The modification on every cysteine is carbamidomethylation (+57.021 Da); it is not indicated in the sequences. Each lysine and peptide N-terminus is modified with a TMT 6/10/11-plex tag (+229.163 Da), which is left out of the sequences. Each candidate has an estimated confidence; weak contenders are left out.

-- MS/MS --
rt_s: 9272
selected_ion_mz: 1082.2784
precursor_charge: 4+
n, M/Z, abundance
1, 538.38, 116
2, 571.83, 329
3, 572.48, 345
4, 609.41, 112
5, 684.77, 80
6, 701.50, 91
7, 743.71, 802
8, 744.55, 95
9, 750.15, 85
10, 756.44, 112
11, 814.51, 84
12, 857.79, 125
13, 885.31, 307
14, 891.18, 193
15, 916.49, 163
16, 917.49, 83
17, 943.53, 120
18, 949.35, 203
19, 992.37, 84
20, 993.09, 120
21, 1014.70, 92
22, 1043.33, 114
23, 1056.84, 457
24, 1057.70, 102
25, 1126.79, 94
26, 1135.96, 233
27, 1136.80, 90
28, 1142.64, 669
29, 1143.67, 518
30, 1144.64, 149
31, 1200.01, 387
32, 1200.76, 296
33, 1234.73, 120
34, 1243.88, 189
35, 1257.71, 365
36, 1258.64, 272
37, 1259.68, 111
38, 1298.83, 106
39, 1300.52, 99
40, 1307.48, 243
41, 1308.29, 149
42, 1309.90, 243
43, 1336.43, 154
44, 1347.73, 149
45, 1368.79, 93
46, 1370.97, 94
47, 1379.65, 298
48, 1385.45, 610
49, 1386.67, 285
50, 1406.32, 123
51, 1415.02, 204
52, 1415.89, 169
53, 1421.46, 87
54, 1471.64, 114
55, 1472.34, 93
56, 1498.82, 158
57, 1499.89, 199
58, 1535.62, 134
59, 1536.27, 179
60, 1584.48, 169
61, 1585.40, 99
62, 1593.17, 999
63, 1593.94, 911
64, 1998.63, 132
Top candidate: EAASLLEAGEERPGEQSQGTQSQGSALQDPECFAHLLR
Confidence in the match: 99%
Close rivals: none
Theoretical neutral mass: 4325.0821 Da | Bond coverage: 20 of 37 | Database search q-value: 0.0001 | Source protein: Menin (MEN1, O00255) | Residues: 378-415 | Protein's organism: Homo sapiens | Precursor neutral mass: 4325.084 Da | Order taken from the database: E1-L5, G9-R12, P13-E15, S17-Q18, G19-T20, S22-Q23, G24-S25, P30-E31, H35-R38
Assignments: 1593.17 b29^2; 743.71 b12^2; 1142.64 y9; 1385.45 y11; 1143.67 y9 13C; 1056.84 b18^2; 1200.01 b21^2; 1257.71 y10; 571.83 y9^2; 885.31 b15^2; 1379.65 b25^2; 1258.64 y10 13C; 1307.48 b23^2; 1135.96 b20^2; 1415.02 b26^2; 949.35 b16^2; 916.49 y7; 1498.82 y12; 1535.62 b28^2; 857.79 y15^2; 943.53 b7; 538.38 y4; 1471.64 b27^2; 609.41 y5; 756.44 y6; 1126.79 b20-H2O^2; 1368.79 y11-NH3; 1014.70 b8; 701.50 b5; 1421.46 y26^2; 750.15 y12^2; 814.51 b6; 917.49 y7 13C

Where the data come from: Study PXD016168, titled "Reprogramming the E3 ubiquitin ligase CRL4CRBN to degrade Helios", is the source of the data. In terms of species, the sample is from Homo sapiens. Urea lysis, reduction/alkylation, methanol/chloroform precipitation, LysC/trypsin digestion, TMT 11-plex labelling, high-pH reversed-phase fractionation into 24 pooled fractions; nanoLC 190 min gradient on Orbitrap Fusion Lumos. Sample conditions: run type: fraction series; strain: Jurkat; material: cells; health: T-cell acute lymphoblastic leukemia cell line; time: 4 hours; tmt channels: vehicle (DMSO) x3, ALV1 1 µM, ALV2 1 µM; fraction: 17. The sample was digested using trypsin. Instrument used: Orbitrap Fusion Lumos. Fragmentation used: CID. Fragment masses are of low resolution, good to about 0.5 m/z.